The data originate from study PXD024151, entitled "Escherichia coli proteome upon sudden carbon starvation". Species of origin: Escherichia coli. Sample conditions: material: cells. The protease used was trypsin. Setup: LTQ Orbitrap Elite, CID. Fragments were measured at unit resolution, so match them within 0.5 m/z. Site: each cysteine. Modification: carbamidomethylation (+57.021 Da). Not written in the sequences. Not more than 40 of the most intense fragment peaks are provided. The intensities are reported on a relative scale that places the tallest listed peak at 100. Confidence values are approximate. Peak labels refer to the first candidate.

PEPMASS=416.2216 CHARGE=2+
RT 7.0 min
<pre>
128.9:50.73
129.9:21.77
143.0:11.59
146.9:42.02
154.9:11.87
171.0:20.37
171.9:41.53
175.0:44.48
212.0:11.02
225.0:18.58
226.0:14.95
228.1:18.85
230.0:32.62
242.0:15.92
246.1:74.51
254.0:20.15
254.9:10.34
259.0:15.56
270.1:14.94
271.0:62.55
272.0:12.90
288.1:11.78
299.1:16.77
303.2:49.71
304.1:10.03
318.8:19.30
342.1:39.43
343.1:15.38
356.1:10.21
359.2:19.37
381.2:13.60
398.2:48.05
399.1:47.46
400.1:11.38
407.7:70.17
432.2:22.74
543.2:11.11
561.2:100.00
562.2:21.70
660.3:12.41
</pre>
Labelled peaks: {"128.9": "y1-H2O", "146.9": "y1", "154.9": "b2-NH3", "171.9": "b2", "254.0": "b3-NH3", "271.0": "b3", "303.2": "y2", "359.2": "y6^2", "432.2": "y3", "543.2": "y4-H2O", "561.2": "y4", "562.2": "y4 isotope", "660.3": "y5"}
Sequence: NGVEERK
Estimated probability: 99%
PTMs: none
Chemical formula: C33H58N12O13
Calculated mass: 830.4246 Da
Error: +4.8 ppm
Bonds covered: 6 of 6
Species: Escherichia coli
Measured neutral mass: 830.429 Da
Stretches of unproven order: none